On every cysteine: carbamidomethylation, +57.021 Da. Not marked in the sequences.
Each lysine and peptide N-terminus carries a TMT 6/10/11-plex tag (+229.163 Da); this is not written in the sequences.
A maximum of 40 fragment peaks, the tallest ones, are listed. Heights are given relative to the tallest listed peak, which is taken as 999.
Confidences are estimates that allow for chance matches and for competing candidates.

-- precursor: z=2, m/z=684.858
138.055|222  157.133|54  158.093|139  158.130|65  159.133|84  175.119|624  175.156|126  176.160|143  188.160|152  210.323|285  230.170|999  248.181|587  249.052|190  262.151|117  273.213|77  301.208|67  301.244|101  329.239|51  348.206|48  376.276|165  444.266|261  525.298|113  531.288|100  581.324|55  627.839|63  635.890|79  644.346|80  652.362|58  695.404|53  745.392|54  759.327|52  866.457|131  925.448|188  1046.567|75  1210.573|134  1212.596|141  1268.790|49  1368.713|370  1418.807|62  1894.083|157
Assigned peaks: [(175.119, "y1 +R"), (531.288, "y5"), (925.448, "y9"), (329.239, "b1 +V"), (444.266, "b2 +D"), (581.324, "b3 +H"), (652.362, "b4 +A"), (158.093, "y1-NH3"), (301.244, "a1"), (1368.713, "parent"), (230.170, "tag ion")]
What it could be: {"VDHAGELGADR": "99%"}
Modified residues: only the fixed ones | Calculated monoisotopic mass: 1367.6996 Da | Share of listed intensity explained: 45% | Cleavages seen: 6 of 10 | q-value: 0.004 | Neutral mass: 1367.701 Da

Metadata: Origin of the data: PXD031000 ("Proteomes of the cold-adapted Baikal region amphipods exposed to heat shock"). Sample conditions: organism: Eulimnogammarus verrucosus; material: whole body; mixed conditions: heat shock (24.6 °C, 24 h), control 6 °C before and after exposition, pooled reference. The sample was digested using trypsin. These spectra were measured on Q Exactive. Peaks come from MaxQuant's processed lists, in which most multiply charged fragments are given as 1+.